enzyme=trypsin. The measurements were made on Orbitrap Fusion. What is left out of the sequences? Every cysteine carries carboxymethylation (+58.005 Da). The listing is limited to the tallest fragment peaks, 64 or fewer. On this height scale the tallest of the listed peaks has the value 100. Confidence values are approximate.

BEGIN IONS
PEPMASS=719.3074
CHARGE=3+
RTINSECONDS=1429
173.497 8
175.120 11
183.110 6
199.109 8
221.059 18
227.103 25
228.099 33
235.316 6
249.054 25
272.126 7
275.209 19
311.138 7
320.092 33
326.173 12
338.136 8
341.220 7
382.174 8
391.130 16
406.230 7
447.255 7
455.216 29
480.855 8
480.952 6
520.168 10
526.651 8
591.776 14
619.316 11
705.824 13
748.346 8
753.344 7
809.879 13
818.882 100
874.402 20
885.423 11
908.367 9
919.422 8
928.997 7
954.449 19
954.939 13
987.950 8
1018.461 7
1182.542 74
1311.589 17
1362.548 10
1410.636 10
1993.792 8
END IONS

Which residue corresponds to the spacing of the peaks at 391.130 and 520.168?
Delta = 129.038; match: glutamate (E) (residue mass 129.043).

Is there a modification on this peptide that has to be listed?
No modification to report.

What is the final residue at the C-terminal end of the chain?
K, lysine.

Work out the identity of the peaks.
ion	m/z
y2	275.209
y4	447.255
y6	619.316
y7	748.346
y8	885.423
y11	1182.542
y11^2	591.776
y12	1311.589
y13	1410.636
y13^2	705.824
y15^2	818.882
y18^2	954.449
b2	249.054
b3	320.092
b4	391.130
b5	520.168
y15-H2O^2	809.879
y16-H2O^2	874.402
a2	221.059
internal EP-CO	199.109
internal EP	227.103
internal AAE	272.126
internal PEV	326.173
internal EPEV	455.216

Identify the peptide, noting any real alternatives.
SCAAEPEVEPEAHEGDGDKK - confident, 99%

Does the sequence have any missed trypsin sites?
Total missed: 1 (after K19).